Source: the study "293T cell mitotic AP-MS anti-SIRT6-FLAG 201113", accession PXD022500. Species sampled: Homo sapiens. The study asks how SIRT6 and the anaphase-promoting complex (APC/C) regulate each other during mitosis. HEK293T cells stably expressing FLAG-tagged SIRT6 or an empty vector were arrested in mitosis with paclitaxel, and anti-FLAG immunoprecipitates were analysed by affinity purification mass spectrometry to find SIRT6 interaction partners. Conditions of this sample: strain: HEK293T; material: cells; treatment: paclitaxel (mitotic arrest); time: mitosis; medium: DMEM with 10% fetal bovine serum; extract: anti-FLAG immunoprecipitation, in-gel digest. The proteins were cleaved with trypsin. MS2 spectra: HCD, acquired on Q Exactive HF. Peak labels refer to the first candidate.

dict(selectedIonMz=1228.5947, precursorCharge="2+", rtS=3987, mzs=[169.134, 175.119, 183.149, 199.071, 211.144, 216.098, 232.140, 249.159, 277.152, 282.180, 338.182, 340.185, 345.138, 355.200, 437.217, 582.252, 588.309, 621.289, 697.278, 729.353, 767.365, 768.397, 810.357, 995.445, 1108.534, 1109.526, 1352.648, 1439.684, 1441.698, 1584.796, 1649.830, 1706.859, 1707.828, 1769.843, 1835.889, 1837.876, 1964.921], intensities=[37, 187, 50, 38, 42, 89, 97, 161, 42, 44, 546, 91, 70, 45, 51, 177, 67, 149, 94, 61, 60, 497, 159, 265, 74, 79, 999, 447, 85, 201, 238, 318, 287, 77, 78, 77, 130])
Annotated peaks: y1 +R at 175.119; y2 +Y at 338.182; y4 +ED at 582.252; y5 +D at 697.278; y6 +L at 810.357; y8 +GQ at 995.445; y9 +L at 1108.534; y11 +PF at 1352.648; y12 +S at 1439.684; y14 +PL at 1649.830; y15 +G at 1706.859; y16 +E at 1835.889; y17 +E at 1964.921; b2 +YI at 277.152; b5 +SQE at 621.289; a2 at 249.159; int. PL-28 at 183.149; int. PL at 211.144; int. SQ at 216.098; int. SQE at 345.138; int. GPLS at 355.200
Suggested sequence: YISQEEGPLSPFLGQLDEDYR
Confidence: fairly high, 90%
Mods: none | Elemental formula: C110H162N26O38 | Theoretical neutral mass: 2455.1543 Da | Mass error: +8.3 ppm | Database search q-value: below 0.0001 | Protein match: Zinc finger protein 318 (ZNF318, Q5VUA4) | Observed mass: 2455.175 Da